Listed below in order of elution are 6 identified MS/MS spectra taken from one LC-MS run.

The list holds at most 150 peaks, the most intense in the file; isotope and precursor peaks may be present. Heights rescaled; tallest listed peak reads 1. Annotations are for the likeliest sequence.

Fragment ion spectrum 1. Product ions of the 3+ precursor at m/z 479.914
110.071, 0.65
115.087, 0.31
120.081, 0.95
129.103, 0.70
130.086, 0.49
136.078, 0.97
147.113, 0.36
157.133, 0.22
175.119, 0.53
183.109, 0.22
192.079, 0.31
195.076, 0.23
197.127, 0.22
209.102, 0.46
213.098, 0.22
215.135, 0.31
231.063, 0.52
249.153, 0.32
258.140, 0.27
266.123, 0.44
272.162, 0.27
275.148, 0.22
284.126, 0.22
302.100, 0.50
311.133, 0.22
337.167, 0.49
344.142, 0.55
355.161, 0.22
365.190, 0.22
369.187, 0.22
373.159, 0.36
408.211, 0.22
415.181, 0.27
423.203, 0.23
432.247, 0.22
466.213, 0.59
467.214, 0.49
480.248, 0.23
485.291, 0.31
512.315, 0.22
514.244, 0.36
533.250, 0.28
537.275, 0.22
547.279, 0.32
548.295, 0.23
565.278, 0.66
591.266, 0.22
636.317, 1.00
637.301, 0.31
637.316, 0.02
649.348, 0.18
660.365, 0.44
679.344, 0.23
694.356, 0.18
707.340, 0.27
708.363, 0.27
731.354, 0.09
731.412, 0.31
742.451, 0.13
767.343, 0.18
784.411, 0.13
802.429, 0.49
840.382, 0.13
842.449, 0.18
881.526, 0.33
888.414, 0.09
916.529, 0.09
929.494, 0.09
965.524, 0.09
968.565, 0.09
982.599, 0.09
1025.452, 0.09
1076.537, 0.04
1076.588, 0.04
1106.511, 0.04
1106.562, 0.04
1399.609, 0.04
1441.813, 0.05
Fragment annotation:
147.113 y1 +K
432.247 y4 +DAV
547.279 y5 +D
660.365 y6 +L
731.412 y7 +A
802.429 y8 +A
209.102 b2 +AH
266.123 b3 +G
337.167 b4 +A
466.213 b5 +E
565.278 b6 +V
636.317 b7 +A
707.340 b8 +A
129.103 y1-H2O
130.086 y1-NH3
784.411 y8-H2O
637.301 b14-H2O(2+)
302.100 int DDA
110.071 immonium H
637.316 b7 iso1
Matches:
- AHGAEVAAALDDAVK | confident
Stretches of unproven order: A1-H2, D12-V14

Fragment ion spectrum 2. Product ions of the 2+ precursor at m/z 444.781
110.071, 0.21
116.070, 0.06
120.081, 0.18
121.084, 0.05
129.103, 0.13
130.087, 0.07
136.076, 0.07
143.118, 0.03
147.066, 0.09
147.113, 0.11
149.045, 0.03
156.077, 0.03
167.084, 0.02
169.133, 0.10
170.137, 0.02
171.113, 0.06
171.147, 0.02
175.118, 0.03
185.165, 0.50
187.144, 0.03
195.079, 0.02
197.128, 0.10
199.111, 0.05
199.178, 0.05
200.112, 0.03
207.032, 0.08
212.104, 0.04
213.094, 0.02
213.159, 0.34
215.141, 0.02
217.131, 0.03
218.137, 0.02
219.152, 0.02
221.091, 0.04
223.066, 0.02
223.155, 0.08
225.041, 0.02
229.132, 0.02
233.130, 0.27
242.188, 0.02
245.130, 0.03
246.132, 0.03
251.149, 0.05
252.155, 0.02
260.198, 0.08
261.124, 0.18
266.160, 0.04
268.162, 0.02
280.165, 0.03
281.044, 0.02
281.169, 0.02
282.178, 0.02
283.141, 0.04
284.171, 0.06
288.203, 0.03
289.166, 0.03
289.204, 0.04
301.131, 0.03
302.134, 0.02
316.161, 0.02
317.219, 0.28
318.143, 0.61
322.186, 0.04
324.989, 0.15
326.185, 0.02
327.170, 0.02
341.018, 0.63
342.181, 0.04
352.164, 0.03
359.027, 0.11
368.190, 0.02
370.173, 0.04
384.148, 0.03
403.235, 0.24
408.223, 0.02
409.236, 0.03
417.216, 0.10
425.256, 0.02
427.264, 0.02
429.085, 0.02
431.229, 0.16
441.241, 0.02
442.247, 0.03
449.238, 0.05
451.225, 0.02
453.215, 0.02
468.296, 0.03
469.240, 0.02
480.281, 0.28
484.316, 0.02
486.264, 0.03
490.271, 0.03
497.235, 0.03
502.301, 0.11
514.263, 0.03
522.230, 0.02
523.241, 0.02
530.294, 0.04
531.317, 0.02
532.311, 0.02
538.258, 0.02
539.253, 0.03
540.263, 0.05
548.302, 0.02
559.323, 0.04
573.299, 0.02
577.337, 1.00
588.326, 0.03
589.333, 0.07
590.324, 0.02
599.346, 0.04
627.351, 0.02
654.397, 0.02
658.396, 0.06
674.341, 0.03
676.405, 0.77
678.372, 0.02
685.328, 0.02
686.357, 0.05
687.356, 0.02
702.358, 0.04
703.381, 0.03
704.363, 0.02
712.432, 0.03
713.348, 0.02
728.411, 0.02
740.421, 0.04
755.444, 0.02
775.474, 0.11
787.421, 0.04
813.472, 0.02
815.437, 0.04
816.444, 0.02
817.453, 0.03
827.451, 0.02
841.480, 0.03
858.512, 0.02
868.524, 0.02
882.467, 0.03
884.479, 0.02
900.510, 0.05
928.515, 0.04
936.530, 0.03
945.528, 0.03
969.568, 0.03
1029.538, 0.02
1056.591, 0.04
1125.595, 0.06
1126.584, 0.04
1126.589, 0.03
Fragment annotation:
147.113 y1 +K
260.198 y2 +L
317.219 y3 +G
480.281 y4 +Y
577.337 y5 +P
676.405 y6 +V
775.474 y7 +V
213.159 b2 +LV
129.103 y1-H2O
130.087 y1-NH3
242.188 y2-H2O
185.165 a2
417.216 int VPYG
431.229 int PYGL
136.076 immonium Y
Matches:
- LVVPYGLK | confident
Protein: Calcium-binding tyrosine phosphorylation-regulated protein (CABYR, A0A5F9DF64)
Residues: 8-15
Stretches of unproven order: none

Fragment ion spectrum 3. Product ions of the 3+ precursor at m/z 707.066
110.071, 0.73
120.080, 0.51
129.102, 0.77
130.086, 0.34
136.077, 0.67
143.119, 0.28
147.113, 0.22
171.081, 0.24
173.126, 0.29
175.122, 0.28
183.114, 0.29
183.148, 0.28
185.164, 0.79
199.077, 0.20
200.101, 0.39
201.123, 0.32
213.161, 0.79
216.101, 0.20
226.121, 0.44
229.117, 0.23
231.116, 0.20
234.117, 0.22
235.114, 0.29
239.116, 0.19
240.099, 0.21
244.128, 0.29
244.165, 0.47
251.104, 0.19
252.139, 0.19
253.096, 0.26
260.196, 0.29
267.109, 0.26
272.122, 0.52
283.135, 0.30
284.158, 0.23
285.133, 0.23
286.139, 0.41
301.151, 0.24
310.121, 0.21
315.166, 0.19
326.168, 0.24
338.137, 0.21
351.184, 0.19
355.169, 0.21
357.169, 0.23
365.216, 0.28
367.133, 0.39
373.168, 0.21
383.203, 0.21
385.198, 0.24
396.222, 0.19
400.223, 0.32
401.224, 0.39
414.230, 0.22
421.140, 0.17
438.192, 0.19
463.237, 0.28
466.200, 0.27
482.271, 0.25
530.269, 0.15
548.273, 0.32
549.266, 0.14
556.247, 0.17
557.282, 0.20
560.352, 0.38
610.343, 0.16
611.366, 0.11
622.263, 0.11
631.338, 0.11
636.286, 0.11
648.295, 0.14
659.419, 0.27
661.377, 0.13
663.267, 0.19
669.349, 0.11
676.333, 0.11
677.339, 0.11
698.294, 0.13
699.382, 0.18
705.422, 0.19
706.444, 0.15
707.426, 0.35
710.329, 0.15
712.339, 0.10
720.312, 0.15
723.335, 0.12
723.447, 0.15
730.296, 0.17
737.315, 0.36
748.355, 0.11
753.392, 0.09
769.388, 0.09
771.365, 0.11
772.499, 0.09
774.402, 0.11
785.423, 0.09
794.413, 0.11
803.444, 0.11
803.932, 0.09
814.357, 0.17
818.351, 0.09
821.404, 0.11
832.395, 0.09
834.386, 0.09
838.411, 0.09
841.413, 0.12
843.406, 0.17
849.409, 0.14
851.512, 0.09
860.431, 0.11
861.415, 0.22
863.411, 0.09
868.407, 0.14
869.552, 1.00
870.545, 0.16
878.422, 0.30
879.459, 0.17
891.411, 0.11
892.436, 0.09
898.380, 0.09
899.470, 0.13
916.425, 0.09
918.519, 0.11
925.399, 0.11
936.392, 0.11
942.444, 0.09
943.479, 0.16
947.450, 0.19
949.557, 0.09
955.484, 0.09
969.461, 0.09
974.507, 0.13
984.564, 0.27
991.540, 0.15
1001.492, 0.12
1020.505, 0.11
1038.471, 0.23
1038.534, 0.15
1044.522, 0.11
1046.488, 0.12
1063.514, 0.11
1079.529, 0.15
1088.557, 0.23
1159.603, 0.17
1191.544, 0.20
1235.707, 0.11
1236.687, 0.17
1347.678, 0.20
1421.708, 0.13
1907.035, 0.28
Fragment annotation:
147.113 y1 +K
260.196 y2 +L
560.352 y5 +GDK
659.419 y6 +V
772.499 y7 +I
869.552 y8 +P
984.564 y9 +D
803.444 y15(2+)
1907.035 y18 +TSI
213.161 b2 +LV
1347.678 b13
129.102 y1-H2O
130.086 y1-NH3
185.164 a2
110.071 immonium H
Matches:
- LVTSIGDVVNHDPIVGDKLK | fairly confident
Protein: Alpha-1,4 glucan phosphorylase (PYGB, G1SIB9)
Residues: 611-630
Stretches of unproven order: L1-V2, T3-I5, G6-H11, G16-K18

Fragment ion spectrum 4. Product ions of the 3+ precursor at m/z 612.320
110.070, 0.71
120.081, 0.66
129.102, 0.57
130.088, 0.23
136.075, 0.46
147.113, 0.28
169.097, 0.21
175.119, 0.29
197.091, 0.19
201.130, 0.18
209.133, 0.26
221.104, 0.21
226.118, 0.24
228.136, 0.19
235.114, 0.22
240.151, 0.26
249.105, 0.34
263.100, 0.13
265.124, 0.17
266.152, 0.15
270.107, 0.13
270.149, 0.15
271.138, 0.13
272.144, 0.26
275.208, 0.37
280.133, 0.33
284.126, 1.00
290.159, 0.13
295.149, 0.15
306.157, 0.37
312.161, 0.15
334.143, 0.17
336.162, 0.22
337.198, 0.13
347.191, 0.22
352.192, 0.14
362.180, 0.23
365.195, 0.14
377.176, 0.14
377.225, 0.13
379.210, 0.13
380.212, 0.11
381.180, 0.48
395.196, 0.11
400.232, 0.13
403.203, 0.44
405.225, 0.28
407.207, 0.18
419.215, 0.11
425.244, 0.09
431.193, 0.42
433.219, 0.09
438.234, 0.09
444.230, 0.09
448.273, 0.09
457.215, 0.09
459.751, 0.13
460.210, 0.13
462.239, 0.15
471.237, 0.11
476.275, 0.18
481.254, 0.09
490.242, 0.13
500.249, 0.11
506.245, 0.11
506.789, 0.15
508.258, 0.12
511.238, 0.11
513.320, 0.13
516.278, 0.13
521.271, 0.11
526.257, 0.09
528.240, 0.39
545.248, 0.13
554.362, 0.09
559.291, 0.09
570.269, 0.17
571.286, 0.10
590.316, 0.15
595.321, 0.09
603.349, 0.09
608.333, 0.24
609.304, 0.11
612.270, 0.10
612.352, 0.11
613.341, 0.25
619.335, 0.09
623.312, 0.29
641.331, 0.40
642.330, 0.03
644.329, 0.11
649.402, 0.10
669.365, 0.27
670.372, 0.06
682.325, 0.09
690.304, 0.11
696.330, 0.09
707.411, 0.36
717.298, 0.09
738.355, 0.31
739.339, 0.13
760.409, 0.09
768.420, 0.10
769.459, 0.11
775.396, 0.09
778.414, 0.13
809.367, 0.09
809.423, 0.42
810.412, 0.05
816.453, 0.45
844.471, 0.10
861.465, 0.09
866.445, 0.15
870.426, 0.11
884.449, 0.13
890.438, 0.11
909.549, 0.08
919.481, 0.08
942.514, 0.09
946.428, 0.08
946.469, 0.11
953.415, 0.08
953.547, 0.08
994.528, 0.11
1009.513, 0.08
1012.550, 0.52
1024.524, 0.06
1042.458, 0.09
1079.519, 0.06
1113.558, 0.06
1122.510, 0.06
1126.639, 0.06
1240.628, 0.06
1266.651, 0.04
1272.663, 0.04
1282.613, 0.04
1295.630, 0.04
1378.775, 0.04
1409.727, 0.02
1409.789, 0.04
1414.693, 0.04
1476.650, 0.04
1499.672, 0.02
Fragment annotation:
147.113 y1 +K
275.208 y2 +K
608.333 y5 +AFD
707.411 y6 +V
844.471 y7 +H
1012.550 y9 +PA
506.789 y9(2+)
778.414 y14(2+)
280.133 b3 +(pyro)-QAP
377.176 b4 +P
129.102 y1-H2O
130.088 y1-NH3
994.528 y9-H2O
263.100 b3-NH3
431.193 b5-NH3
266.152 int APP
284.126 int PAD
306.157 int PAH
379.210 int AHVA
405.225 int PAHV
641.331 int PPADFI
110.070 immonium H
120.081 immonium F
642.330 int PPADFI iso1
Matches:
- (pyro)-QAPPADFIPAHVAFDKK | confident
Protein: EF-hand domain-containing protein 1 (EFHC1, G1T2L0)
Residues: 63-79
Stretches of unproven order: Q1-P3, A5-I8, P9-A10, A13-D15

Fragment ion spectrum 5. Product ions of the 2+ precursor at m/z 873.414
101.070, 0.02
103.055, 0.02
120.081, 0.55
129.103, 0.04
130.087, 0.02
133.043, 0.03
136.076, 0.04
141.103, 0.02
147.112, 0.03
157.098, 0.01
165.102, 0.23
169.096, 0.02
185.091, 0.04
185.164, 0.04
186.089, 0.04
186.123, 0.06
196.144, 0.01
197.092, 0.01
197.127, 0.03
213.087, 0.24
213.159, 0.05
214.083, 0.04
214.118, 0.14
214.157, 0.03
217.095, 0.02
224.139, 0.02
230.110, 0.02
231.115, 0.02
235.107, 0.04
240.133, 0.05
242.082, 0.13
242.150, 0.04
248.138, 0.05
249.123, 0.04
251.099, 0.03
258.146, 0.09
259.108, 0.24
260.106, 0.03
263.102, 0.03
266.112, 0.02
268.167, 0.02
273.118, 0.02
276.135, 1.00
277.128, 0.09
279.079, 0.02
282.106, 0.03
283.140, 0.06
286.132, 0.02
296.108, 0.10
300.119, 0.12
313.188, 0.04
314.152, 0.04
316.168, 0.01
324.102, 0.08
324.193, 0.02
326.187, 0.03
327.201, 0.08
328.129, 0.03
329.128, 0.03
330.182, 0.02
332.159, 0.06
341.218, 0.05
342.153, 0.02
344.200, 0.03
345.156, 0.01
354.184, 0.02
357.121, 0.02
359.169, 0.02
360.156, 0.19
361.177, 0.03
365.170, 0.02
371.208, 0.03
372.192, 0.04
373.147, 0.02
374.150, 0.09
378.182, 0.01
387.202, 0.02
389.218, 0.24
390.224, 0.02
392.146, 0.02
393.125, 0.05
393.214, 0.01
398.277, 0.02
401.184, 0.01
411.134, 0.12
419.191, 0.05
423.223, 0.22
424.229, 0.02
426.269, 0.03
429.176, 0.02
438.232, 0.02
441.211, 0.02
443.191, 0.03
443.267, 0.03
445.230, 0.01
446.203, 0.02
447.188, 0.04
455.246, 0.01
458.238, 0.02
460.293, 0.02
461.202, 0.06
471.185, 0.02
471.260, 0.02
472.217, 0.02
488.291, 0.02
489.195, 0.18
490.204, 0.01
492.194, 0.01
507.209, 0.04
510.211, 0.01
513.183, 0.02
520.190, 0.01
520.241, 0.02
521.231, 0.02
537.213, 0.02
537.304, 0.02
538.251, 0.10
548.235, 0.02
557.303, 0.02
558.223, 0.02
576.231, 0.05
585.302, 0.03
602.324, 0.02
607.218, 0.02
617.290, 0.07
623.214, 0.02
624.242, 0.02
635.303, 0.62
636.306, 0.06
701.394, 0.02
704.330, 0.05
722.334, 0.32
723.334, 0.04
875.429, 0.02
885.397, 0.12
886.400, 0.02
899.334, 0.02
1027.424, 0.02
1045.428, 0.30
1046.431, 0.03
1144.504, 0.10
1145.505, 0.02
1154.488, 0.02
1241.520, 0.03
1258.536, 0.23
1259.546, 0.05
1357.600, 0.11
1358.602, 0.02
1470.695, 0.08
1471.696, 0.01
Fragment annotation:
147.112 y1 +K
423.223 y3 +FE
538.251 y4 +D
635.303 y5 +P
722.334 y6 +S
885.397 y7 +Y
1045.428 y8 +C(cam)
1144.504 y9 +V
1258.536 y10 +N
1357.600 y11 +V
276.135 b2 +FQ
389.218 b3 +L
488.291 b4 +V
602.324 b5 +N
701.394 b6 +V
129.103 y1-H2O
130.087 y1-NH3
258.146 y2-H2O
520.241 y4-H2O
521.231 y4-NH3
617.290 y5-H2O
704.330 y6-H2O
1027.424 y8-H2O
1241.520 y10-NH3
259.108 b2-NH3
371.208 b3-H2O
372.192 b3-NH3
471.260 b4-NH3
585.302 b5-NH3
248.138 a2
460.293 a4
157.098 int SP-CO
185.091 int SP
185.164 int LV-CO
186.123 int VN-CO
213.087 int PD
213.159 int LV
214.118 int VN
235.107 int DF-CO
242.150 int QL
260.106 int VC(cam)
263.102 int DF
282.106 int SPD-H2O
296.108 int C(cam)Y-CO
300.119 int SPD
313.188 int VNV
324.102 int C(cam)Y
327.201 int LVN
341.218 int QLV
360.156 int PDF
374.150 int NVC(cam)
392.146 int DFE
393.125 int C(cam)YS-H2O
411.134 int C(cam)YS
426.269 int LVNV
447.188 int SPDF
489.195 int PDFE
537.213 int NVC(cam)Y
101.070 immonium Q
120.081 immonium F
133.043 immonium C(cam)
136.076 immonium Y
390.224 b3 iso1
424.229 y3 iso1
636.306 y5 iso1
723.334 y6 iso1
886.400 y7 iso1
1046.431 y8 iso1
1145.505 y9 iso1
1259.546 y10 iso1
1358.602 y11 iso1
Matches:
- FQLVNVC(cam)YSPDFEK | confident
Stretches of unproven order: F1-Q2, F12-E13

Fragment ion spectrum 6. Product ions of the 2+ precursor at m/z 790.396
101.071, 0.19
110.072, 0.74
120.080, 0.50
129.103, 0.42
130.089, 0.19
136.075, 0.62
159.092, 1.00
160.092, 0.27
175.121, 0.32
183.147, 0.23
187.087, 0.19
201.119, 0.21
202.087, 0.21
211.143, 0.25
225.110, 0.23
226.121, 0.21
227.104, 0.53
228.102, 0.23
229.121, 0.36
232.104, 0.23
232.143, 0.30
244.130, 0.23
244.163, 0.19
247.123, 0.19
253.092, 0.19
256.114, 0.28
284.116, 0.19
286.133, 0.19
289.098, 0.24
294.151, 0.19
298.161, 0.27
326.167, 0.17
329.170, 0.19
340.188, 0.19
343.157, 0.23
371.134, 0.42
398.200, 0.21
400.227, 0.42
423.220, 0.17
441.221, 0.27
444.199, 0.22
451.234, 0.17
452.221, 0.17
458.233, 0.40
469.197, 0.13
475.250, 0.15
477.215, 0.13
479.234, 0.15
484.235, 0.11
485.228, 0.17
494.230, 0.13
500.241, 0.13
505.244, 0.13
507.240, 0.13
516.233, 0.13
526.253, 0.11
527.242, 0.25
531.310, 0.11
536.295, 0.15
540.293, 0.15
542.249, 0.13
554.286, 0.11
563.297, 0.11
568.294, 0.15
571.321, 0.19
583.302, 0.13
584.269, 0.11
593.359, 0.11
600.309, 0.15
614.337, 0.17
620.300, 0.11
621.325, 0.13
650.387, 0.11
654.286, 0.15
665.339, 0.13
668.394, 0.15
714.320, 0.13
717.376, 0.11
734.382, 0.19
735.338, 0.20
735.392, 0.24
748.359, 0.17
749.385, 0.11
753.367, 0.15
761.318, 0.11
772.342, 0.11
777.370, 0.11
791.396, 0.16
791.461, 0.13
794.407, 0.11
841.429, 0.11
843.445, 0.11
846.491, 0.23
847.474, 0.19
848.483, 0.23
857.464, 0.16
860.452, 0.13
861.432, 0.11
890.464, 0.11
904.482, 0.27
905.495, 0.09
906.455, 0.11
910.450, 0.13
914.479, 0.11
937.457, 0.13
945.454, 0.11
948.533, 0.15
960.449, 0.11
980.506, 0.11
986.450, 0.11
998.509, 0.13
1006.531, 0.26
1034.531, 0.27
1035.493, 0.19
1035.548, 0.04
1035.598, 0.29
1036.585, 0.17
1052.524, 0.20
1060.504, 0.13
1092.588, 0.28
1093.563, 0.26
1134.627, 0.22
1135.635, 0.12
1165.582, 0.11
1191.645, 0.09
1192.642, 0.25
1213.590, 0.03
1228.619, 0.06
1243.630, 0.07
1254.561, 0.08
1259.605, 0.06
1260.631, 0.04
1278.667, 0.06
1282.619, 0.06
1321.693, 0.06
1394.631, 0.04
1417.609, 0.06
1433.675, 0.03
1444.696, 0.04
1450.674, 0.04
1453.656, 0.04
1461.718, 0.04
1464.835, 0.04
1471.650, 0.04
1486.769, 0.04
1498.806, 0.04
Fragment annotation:
175.121 y1 +R
232.143 y2 +G
458.233 y4 +PE
571.321 y5 +L
734.382 y6 +Y
847.474 y7 +L
904.482 y8 +G
1092.588 y10 +ST
1191.645 y11 +V
554.286 y5-NH3
371.134 b3-H2O
136.075 immonium Y
159.092 immonium W
Matches:
- DSWVSTGLYLPEGR | confident
Protein: TRPM8 channel-associated factor 3 (LOC100358868, G1SF28)
Residues: 533-546
Stretches of unproven order: D1-W3, S5-T6, P11-E12

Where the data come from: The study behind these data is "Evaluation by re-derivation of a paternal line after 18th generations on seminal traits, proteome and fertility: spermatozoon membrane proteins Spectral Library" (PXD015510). Sampled organism(s): Oryctolagus cuniculus cuniculus. Pooled sperm membrane protein extracts resolved by 1D SDS-PAGE, 5 gel slices in-gel trypsin digested; nanoLC C18 30-min gradient on TripleTOF 5600, data-dependent acquisition for SWATH spectral library. Experimental condition: strain: paternal line R; material: spermatozoa. The protein sample was treated with trypsin for digestion. The instrument in this experiment was TripleTOF 5600.